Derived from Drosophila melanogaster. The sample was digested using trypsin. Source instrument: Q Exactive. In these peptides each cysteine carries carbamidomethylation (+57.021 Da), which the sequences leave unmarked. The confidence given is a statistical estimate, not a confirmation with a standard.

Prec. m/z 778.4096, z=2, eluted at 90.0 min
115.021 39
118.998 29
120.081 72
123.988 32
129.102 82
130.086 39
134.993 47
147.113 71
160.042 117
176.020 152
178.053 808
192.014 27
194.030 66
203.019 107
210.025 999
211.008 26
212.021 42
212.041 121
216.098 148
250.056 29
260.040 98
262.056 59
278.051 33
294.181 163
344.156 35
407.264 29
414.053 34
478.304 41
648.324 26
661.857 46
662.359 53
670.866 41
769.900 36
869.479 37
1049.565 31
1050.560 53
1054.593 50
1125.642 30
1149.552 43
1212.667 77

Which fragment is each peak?
147.113 y(1) +K | 294.181 y(2) +F | 407.264 y(3) +I | 478.304 y(4) +A | 869.479 y(7) +EYV | 1054.593 y(9) +GK | 1125.642 y(10) +A | 1212.667 y(11) +S | 670.866 y(12)^2 +Q | 216.098 b(2) +SQ | 344.156 b(3) +Q | 1149.552 b(11) | 129.102 y(1)-H2O | 130.086 y(1)-NH3 | 661.857 y(12)-H2O^2 | 662.359 y(12)-NH3^2 | 769.900 p-NH3^2 | 120.081 imm. F

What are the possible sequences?
SQQSAGKEYVAIFK, near certain

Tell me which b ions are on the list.
b2, b3 and b11.

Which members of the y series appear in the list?
y1, y2, y3, y4, y7, y9, y10, y11 and y12.

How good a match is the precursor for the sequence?
The calculated value is m/z 778.4094, and the resulting error is +0.3 ppm.

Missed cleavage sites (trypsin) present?
The missed-cleavage count is 1, with no cut after K7.